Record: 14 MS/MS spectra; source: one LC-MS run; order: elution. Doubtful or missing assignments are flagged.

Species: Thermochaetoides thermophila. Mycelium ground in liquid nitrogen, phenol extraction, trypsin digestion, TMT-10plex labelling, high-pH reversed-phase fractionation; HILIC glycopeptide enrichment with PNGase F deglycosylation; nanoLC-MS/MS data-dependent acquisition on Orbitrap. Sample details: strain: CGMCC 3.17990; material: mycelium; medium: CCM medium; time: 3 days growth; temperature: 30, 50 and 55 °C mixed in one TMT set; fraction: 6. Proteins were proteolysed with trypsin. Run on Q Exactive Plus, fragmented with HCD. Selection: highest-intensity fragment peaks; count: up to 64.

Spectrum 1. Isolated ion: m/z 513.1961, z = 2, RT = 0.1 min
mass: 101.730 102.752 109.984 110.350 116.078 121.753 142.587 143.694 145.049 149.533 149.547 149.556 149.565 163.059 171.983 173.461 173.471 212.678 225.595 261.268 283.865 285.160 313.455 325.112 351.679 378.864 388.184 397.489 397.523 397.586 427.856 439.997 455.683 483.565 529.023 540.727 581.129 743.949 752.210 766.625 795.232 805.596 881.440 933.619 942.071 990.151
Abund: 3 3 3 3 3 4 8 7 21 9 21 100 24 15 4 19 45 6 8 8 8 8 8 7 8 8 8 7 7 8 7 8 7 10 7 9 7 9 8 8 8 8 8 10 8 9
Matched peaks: none made
Match: no reliable match
Neutral mass: 1024.378 Da

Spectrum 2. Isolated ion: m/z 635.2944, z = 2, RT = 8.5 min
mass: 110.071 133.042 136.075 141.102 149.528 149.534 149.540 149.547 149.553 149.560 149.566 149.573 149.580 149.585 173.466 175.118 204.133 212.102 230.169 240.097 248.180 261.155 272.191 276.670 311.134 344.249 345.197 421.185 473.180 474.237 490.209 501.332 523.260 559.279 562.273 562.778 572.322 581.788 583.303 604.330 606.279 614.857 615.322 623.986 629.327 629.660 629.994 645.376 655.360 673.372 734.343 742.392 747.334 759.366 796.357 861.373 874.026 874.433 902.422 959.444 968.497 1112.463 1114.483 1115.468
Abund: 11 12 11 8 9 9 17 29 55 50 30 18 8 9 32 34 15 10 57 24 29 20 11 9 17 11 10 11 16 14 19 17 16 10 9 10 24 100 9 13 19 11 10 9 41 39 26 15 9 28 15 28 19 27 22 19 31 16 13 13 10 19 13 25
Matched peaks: none made
Match: none found
Neutral mass: 1268.574 Da

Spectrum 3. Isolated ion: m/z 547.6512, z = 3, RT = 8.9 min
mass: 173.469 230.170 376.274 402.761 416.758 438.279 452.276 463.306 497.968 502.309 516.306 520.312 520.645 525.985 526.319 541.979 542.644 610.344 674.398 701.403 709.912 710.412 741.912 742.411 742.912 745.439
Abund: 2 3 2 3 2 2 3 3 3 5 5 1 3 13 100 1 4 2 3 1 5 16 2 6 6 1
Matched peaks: 376.274 y1 +K[TMT6plex] | 463.306 y2 +S | 610.344 y3 +M[Oxidation] | 416.758 b4^2 | 452.276 b5^2 +A | 516.306 b6^2 +Q | 674.398 y4-CH4SO | 745.439 y5-CH4SO | 526.319 prec-CH4SO^3 | 541.979 prec-NH3^3 | 230.170 whole tag
Match: [TMT6plex]-K[TMT6plex]GGMAQM[Oxidation]SK[TMT6plex] (90%)
PTMs: a TMT 6/10/11-plex tag on the N-terminus, a TMT 6/10/11-plex tag on K1, oxidation on M7 and a TMT 6/10/11-plex tag on K9; Neutral mass: 1639.932 Da

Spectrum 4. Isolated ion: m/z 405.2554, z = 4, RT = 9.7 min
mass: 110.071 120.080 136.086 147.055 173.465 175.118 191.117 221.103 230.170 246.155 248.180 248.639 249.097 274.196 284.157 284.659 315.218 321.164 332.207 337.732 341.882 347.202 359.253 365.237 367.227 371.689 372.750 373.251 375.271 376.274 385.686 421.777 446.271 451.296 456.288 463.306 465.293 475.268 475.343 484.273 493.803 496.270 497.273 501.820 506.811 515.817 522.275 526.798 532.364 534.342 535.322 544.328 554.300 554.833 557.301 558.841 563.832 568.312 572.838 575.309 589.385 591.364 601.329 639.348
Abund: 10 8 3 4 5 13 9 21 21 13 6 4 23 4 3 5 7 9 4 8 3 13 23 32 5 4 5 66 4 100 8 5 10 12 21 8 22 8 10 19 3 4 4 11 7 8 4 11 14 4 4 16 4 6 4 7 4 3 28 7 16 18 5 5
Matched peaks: none made
Match: not identified
Neutral mass: 1616.992 Da

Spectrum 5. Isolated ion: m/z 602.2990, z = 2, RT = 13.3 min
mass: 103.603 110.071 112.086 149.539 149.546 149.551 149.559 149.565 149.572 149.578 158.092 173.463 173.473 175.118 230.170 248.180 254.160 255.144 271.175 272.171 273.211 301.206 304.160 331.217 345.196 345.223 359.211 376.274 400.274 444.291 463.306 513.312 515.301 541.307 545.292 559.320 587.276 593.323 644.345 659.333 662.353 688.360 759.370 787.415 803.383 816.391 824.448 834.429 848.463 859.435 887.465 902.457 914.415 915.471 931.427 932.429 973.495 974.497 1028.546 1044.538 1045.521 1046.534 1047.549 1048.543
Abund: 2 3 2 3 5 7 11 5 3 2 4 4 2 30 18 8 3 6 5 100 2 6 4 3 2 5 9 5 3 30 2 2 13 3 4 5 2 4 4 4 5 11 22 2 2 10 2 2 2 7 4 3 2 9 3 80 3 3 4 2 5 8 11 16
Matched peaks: 175.118 y1 +R | 272.171 y2 +P | 359.211 b1 +[TMT6plex]-E | 545.292 b2 +W | 659.333 b3 +N | 932.429 b6 +TGD | 158.092 y1-NH3 | 254.160 y2-H2O | 255.144 y2-NH3 | 914.415 b6-H2O | 331.217 a1 | 112.086 immonium R-NH3 | 230.170 whole tag
Match: [TMT6plex]-EWNTGDPR (60%); or something unlisted (40%)
Neutral mass: 1202.583 Da

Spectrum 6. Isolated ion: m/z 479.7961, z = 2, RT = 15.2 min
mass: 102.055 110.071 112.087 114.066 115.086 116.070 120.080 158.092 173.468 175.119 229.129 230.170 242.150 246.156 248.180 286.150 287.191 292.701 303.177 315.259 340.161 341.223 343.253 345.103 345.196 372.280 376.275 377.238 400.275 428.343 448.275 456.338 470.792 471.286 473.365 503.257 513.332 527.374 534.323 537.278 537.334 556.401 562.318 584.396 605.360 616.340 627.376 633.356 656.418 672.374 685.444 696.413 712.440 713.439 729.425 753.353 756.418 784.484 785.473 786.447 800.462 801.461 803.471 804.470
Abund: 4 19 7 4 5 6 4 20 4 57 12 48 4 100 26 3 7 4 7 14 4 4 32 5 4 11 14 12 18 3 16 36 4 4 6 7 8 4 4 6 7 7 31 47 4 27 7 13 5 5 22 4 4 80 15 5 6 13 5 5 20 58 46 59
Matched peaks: 175.119 y1 +R | 246.156 y2 +A | 303.177 y3 +G | 503.257 y5 +EA | 616.340 y6 +L | 343.253 b1 +[TMT6plex]-L | 456.338 b2 +L | 656.418 b4 +EA | 713.439 b5 +G | 158.092 y1-NH3 | 229.129 y2-NH3 | 286.150 y3-NH3 | 315.259 a1 | 428.343 a2 | 685.444 a5 | 470.792 prec-H2O^2 | 471.286 prec-NH3^2 | 102.055 immonium E | 112.087 immonium R-NH3 | 230.170 whole tag
Match: [TMT6plex]-LLEAGAR (60%); or something unlisted (40%)
Neutral mass: 957.578 Da

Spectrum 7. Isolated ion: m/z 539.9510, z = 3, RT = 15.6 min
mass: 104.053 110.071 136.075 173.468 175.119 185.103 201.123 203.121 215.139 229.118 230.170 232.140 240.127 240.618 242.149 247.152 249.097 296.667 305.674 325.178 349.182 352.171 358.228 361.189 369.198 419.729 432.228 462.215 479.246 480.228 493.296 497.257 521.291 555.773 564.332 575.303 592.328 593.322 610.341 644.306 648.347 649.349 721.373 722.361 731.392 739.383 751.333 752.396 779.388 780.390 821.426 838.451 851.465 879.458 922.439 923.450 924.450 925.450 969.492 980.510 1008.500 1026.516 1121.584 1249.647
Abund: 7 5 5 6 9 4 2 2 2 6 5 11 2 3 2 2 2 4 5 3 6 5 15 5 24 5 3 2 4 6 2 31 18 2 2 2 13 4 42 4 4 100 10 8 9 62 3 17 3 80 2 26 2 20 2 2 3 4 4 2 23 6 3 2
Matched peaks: 175.119 y1 +R | 232.140 y2 +G | 369.198 y3 +H | 185.103 y3^2 | 497.257 y4 +Q | 610.341 y5 +L | 305.674 y5^2 | 739.383 y6 +E | 838.451 y7 +V | 419.729 y7^2 | 969.492 y8 +M | 1026.516 y9 +G | 358.228 b1 +[TMT6plex]-Q | 521.291 b2 +Y | 592.328 b3 +A | 649.349 b4 +G | 780.390 b5 +M | 879.458 b6 +V | 1008.500 b7 +E | 1121.584 b8 +L | 1249.647 b9 +Q | 722.361 b11^2 +HG | 352.171 y3-NH3 | 479.246 y4-H2O | 480.228 y4-NH3 | 240.618 y4-NH3^2 | 721.373 y6-H2O | 361.189 y6-H2O^2 | 821.426 y7-NH3 | 575.303 b3-NH3 | 493.296 a2 | 564.332 a3 | 752.396 a5 | 851.465 a6 | 980.510 a7 | 201.123 VE-CO internal | 229.118 VE internal | 242.149 LQ internal | 104.053 immonium M | 110.071 immonium H | 136.075 immonium Y | 230.170 whole tag
Match: [TMT6plex]-QYAGMVELQHGR (99%)
PTMs: a TMT 6/10/11-plex tag on the N-terminus; Neutral mass: 1616.831 Da

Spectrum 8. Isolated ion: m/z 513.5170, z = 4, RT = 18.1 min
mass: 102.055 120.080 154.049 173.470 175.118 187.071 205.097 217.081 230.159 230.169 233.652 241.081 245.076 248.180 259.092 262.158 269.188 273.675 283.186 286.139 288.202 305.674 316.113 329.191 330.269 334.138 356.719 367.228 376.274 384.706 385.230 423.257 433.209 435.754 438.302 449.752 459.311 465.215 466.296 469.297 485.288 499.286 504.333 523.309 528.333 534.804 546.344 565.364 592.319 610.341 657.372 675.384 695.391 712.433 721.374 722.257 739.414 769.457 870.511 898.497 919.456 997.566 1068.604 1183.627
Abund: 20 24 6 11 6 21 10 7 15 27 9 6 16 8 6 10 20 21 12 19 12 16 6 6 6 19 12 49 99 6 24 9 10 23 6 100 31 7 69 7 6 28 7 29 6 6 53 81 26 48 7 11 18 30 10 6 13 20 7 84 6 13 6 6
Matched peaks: 376.274 y1 +K[TMT6plex] | 523.309 y2 +M[Oxidation] | 262.158 y2^2 | 610.341 y3 +S | 305.674 y3^2 | 367.228 b1 +[TMT6plex]-H | 466.296 b2 +V | 233.652 b2^2 | 565.364 b3 +V | 283.186 b3^2 | 712.433 b4 +F | 356.719 b4^2 | 769.457 b5 +G | 385.230 b5^2 | 898.497 b6 +E | 449.752 b6^2 | 997.566 b7 +V | 499.286 b7^2 | 1068.604 b8 +A | 534.804 b8^2 | 1183.627 b9 +D | 592.319 b9^2 | 459.311 y2-CH4SO | 230.159 y2-CH4SO^2 | 546.344 y3-CH4SO | 273.675 y3-CH4SO^2 | 675.384 y4-CH4SO | 721.374 y4-H2O | 919.456 y6-CH4SO | 438.302 a2 | 187.071 GE internal | 205.097 FG internal | 217.081 ES internal | 241.081 EE-H2O internal | 245.076 DE internal | 259.092 EE internal | 286.139 GEV internal | 316.113 ADE internal | 334.138 FGE internal | 433.209 VFGE internal | 102.055 immonium E | 120.080 immonium F | 230.169 whole tag
Match: [TMT6plex]-HVVFGEVADEESM[Oxidation]K[TMT6plex] (99%)
PTMs: a TMT 6/10/11-plex tag on the N-terminus, oxidation on M13 and a TMT 6/10/11-plex tag on K14; Neutral mass: 2050.039 Da

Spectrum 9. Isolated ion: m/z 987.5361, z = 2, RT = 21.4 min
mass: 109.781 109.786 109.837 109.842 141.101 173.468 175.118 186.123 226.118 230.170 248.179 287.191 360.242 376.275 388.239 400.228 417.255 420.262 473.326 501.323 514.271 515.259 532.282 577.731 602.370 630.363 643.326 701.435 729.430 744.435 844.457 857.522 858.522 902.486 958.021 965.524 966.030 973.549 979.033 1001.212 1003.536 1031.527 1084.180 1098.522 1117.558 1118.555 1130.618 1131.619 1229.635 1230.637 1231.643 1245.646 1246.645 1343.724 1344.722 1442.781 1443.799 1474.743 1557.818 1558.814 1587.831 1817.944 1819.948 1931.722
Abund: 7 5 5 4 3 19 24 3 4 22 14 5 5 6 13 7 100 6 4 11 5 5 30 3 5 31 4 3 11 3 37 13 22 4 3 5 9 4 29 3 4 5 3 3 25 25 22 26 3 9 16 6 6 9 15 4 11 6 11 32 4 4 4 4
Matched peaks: none made
Match: no peptide assigned
Neutral mass: 1973.058 Da

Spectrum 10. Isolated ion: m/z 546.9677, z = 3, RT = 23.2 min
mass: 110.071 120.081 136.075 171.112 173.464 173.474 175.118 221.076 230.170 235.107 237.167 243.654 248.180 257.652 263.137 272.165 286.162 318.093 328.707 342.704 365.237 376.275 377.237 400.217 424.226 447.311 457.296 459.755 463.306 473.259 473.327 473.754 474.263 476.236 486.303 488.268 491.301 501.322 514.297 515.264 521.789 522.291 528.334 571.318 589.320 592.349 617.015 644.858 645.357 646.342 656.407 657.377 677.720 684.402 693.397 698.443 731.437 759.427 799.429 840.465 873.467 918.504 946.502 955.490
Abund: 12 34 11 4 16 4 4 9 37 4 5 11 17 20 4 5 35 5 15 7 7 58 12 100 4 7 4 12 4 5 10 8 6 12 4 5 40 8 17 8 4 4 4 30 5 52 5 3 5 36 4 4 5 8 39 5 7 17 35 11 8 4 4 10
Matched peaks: none made
Match: no peptide assigned
Neutral mass: 1637.881 Da

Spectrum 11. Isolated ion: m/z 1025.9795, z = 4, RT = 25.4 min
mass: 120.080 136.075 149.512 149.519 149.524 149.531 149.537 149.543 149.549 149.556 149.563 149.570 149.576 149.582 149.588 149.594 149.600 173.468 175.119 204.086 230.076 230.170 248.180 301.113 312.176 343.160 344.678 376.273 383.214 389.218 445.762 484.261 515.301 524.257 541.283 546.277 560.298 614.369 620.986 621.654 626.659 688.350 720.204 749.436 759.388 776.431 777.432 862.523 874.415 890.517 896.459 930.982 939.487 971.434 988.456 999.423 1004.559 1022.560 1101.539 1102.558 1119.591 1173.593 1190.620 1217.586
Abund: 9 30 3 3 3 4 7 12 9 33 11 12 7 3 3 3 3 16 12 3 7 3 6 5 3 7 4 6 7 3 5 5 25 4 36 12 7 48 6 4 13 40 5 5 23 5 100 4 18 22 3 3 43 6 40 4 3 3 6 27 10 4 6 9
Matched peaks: none made
Match: not identified
Neutral mass: 4099.889 Da

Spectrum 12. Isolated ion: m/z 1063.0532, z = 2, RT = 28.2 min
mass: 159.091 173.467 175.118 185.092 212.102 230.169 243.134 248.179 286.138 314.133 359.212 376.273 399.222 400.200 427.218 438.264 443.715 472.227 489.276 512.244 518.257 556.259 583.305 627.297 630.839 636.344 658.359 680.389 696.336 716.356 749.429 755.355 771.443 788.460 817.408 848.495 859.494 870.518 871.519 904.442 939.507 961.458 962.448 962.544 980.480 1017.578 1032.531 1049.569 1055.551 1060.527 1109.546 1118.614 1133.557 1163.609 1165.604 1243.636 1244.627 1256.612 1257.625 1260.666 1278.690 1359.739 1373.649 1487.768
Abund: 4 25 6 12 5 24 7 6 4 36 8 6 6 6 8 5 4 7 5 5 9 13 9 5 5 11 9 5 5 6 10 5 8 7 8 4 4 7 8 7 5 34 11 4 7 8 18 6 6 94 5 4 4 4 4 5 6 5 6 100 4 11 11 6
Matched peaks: 376.273 y1 +K[TMT6plex] | 696.336 y3 +C[Carbamidomethyl]C[Carbamidomethyl] | 980.480 y6 +GNI | 359.212 b1 +[TMT6plex]-E | 658.359 b4 +IGE | 771.443 b5 +I | 870.518 b6 +V | 1017.578 b7 +F | 230.169 whole tag | 871.519 b6 isotope
Match: [TMT6plex]-EIGEIVFQGNIC[Carbamidomethyl]C[Carbamidomethyl]K[TMT6plex] (90%)
PTMs: a TMT 6/10/11-plex tag on the N-terminus, carbamidomethylation on C12, carbamidomethylation on C13 and a TMT 6/10/11-plex tag on K14; Neutral mass: 2124.092 Da

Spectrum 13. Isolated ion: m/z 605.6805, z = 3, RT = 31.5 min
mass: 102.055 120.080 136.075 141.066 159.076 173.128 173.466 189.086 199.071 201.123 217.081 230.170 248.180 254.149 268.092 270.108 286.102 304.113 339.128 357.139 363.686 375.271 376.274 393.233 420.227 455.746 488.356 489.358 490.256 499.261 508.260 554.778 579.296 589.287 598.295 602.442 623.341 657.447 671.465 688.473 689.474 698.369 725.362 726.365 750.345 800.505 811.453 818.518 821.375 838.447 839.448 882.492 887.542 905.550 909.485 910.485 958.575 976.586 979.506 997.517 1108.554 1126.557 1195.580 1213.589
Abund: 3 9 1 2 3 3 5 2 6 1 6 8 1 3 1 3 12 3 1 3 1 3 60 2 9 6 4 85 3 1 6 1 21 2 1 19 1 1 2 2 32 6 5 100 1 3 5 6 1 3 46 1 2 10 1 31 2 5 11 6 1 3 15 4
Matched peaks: 376.274 y1 +K[TMT6plex] | 489.358 y2 +I | 602.442 y3 +L | 689.474 y4 +S | 818.518 y5 +E | 905.550 y6 +S | 976.586 y7 +A | 393.233 b1 +[TMT6plex]-Y | 508.260 b2 +D | 579.296 b3 +A | 726.365 b4 +F | 839.448 b5 +I | 910.485 b6 +A | 997.517 b7 +S | 1126.557 b8 +E | 1213.589 b9 +S | 671.465 y4-H2O | 800.505 y5-H2O | 887.542 y6-H2O | 958.575 y7-H2O | 979.506 b7-H2O | 1108.554 b8-H2O | 1195.580 b9-H2O | 698.369 a4 | 811.453 a5 | 882.492 a6 | 141.066 AS-H2O internal | 159.076 AS internal | 173.128 SL-CO internal | 189.086 SE-CO internal | 199.071 SE-H2O internal | 201.123 SL internal | 217.081 SE internal | 286.102 SES-H2O internal | 304.113 SES internal | 102.055 immonium E | 120.080 immonium F | 136.075 immonium Y | 230.170 whole tag
Match: [TMT6plex]-YDAFIASESLIK[TMT6plex] (99%)
PTMs: a TMT 6/10/11-plex tag on the N-terminus and a TMT 6/10/11-plex tag on K12; Neutral mass: 1814.020 Da

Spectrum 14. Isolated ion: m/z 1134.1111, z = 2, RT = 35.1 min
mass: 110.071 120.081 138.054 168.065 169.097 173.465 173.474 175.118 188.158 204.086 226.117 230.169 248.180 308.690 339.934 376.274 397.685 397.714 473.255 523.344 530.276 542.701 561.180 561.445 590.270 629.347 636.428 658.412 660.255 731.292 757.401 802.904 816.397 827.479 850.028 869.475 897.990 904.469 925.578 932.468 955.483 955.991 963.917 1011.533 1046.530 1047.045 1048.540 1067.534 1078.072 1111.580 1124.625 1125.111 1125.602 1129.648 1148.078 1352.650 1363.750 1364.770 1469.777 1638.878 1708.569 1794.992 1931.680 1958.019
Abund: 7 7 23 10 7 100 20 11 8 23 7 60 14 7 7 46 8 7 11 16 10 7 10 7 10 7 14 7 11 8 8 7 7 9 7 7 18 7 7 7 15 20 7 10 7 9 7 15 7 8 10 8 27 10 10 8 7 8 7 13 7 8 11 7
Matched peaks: none made
Match: not identified
Neutral mass: 2266.208 Da